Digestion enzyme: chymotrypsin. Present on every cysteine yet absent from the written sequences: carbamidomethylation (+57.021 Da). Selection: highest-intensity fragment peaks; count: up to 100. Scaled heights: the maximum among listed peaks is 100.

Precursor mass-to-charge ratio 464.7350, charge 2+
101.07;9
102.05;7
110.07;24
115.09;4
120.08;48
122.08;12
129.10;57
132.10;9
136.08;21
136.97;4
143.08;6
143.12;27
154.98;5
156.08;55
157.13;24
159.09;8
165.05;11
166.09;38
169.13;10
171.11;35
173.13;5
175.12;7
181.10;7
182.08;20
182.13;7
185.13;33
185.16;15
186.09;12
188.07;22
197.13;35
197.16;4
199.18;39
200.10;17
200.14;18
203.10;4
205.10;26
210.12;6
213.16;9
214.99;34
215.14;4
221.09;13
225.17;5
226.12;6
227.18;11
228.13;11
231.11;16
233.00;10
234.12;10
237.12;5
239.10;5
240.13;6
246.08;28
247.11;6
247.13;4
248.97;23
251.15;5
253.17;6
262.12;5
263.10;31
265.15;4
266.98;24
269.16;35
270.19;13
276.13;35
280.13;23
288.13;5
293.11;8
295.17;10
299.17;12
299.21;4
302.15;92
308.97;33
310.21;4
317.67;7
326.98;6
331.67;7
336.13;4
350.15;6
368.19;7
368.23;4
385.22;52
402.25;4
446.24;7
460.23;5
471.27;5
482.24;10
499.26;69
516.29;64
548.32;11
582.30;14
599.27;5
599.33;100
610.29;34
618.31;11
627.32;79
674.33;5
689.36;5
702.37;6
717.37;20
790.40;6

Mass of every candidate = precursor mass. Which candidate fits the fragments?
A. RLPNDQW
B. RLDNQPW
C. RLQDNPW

Answer: B
Matching the b and y ions to the spectrum gives 2 for A, 6 for B and 4 for C.

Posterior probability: 0.98
Marked peaks: 205.10 is y1, 302.15 is y2, 270.19 is b2, 385.22 is b3, 499.26 is b4, 627.32 is b5, 253.17 is b2-NH3, 368.19 is b3-NH3, 482.24 is b4-NH3, 610.29 is b5-NH3, 471.27 is a4, 599.33 is a5, 101.07 is immonium Q, 159.09 is immonium W